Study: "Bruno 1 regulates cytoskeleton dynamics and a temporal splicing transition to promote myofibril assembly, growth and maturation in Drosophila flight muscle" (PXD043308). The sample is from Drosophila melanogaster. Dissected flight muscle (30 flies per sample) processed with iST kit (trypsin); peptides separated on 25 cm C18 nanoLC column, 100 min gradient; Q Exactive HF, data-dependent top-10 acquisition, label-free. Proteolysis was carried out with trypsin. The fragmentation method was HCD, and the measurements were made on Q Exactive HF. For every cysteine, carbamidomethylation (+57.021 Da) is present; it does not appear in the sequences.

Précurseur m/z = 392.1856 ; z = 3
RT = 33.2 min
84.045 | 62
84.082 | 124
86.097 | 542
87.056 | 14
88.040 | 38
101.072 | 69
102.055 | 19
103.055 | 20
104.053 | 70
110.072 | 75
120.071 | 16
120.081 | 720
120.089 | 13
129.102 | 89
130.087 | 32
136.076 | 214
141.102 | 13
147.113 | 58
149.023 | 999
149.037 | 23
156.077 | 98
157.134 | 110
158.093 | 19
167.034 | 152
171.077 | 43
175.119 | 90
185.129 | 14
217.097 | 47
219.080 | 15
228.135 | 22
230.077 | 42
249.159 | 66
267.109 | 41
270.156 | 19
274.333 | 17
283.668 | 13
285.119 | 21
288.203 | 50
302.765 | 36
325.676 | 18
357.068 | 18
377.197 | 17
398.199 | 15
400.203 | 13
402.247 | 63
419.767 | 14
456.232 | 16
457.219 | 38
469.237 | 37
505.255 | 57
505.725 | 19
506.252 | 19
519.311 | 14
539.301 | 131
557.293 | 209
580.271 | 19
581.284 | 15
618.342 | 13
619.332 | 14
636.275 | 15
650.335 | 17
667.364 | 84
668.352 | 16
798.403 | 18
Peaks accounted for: 84.045 = imm Q-NH3, 86.097 = imm L/I, 87.056 = imm N, 88.040 = imm D, 101.072 = imm Q, 104.053 = imm M, 110.072 = imm H, 120.081 = imm F, 158.093 = y1-NH3, 175.119 = y1, 270.156 = y4++, 288.203 = y2, 325.676 = y5-NH3++, 402.247 = y3, 457.219 = y7++, 505.725 = y8-NH3++, 539.301 = y4, 650.335 = y5-NH3, 667.364 = y5, 798.403 = y6
Peptide matches:
- FNDMQHNLR: firm, 99%
Modifications: none
Calculated mass: 1173.5349 Da
Explained intensity: 43%
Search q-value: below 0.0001
Source protein: Aspartyl-tRNA synthetase, mitochondrial, isoform D (AspRS-m, M9PDL2)
Species: Drosophila melanogaster
Observed mass: 1173.535 Da
Order not fixed by the main ion series: F1-N2